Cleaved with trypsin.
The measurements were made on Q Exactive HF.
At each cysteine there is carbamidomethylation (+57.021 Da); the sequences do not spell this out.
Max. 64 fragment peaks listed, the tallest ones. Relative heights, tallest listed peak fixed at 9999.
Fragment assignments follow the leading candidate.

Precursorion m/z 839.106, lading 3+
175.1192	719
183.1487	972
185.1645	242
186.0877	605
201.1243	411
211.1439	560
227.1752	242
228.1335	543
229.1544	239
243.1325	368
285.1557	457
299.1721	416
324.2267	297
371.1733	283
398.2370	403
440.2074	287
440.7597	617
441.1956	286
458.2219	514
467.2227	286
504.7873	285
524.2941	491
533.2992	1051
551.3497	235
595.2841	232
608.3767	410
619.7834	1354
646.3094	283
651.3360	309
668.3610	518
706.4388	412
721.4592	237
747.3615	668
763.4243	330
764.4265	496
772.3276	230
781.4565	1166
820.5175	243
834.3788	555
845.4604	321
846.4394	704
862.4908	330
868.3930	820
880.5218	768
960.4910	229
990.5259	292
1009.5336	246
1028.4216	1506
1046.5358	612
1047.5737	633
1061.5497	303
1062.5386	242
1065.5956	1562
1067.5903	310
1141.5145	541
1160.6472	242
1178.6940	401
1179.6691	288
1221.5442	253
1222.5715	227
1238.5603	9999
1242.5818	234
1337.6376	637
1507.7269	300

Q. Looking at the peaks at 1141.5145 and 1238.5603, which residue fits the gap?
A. Between the peaks lies a gap of 97.0458, matching proline (P), for which the residue mass is 97.0528.

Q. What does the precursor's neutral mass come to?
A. 2514.296 Da, calculated as (m/z − 1.00728) × 3.

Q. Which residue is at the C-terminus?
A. Arginine (R)

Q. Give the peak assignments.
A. 175.12 y1+; 467.22 y3+; 595.28 y4+; 868.39 y6+; 1028.42 y7+; 1141.51 y8+; 1238.56 y9+; 619.78 y9++; 1337.64 y10+; 1507.73 y12+; 458.22 b4+; 668.36 b6+; 781.46 b7+; 880.52 b8+; 1065.60 b10+; 1178.69 b11+; 1221.54 y9-NH3+; 440.21 b4-H2O+; 441.20 b4-NH3+; 651.34 b6-NH3+; 763.42 b7-H2O+; 764.43 b7-NH3+; 862.49 b8-H2O+; 1047.57 b10-H2O+; 1160.65 b11-H2O+; 183.15 int PI-CO; 186.09 int QG; 201.12 int SL; 211.14 int PI; 227.18 int IL; 228.13 int VQ; 243.13 int LE; 285.16 int VQG; 299.17 int QGL; 324.23 int PIL; 371.17 int PLC; 398.24 int LVQG; 608.38 int PILVQG

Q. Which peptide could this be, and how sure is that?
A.
#1 QSLEPILVQGLVPLCSWQYER (prob. 99%)